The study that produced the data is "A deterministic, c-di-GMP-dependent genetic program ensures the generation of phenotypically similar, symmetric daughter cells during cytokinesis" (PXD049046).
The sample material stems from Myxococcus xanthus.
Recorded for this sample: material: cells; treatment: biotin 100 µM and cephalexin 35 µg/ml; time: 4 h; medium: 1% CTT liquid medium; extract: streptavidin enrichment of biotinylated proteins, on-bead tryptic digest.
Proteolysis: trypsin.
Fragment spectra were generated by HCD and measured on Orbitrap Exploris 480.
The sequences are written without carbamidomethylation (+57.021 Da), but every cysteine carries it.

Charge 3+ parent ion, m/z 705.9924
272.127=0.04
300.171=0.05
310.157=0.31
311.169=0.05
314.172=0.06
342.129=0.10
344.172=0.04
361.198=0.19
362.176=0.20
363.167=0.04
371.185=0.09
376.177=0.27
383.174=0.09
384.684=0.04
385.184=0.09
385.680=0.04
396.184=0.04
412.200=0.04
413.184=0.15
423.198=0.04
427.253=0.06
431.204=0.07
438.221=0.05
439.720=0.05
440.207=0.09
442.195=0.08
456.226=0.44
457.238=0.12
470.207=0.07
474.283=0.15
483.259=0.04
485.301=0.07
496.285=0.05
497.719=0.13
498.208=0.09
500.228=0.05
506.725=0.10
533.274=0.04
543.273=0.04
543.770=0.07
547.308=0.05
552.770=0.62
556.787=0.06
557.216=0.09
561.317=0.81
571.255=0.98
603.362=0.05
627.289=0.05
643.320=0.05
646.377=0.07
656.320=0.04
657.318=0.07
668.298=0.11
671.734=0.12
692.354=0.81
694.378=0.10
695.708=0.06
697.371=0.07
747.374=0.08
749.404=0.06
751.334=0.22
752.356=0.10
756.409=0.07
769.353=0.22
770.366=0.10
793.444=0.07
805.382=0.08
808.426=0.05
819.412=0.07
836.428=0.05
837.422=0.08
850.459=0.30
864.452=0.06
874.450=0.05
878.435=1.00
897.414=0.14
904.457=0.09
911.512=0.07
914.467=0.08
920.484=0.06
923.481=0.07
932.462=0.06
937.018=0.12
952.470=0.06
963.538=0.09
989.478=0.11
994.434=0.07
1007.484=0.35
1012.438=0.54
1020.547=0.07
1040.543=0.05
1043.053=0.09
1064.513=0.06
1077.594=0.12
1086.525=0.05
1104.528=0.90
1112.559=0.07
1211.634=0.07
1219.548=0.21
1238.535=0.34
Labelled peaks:
ion	m/z
y2 +WR	361.198
y3 +L	474.283
y4 +S	561.317
y5 +M	692.354
y6 +W	878.435
y6²⁺	439.720
y7 +E	1007.484
y8 +P	1104.528
y8²⁺	552.770
y9 +D	1219.548
b2 +TK[+226.0776]	456.226
b3 +D	571.255
b5 +PT	769.353
b5²⁺	385.184
b6 +Q	897.414
b7 +D	1012.438
b7²⁺	506.725
b9 +PE	1238.535
y2-NH3	344.172
y6-NH3²⁺	431.204
y8-H2O	1086.525
b2-H2O	438.221
b5-H2O²⁺	376.177
b6-H2O²⁺	440.207
b7-H2O	994.434
b7-H2O²⁺	497.719
b7-NH3²⁺	498.208
internal LW	300.171
internal DPE	342.129
internal PEW	413.184
internal DPTQ	442.195
internal K[+226.0776]D	470.207
Top candidate: TK[+226.0776]DPTQDPEWMSLWR
Probability correct: 75%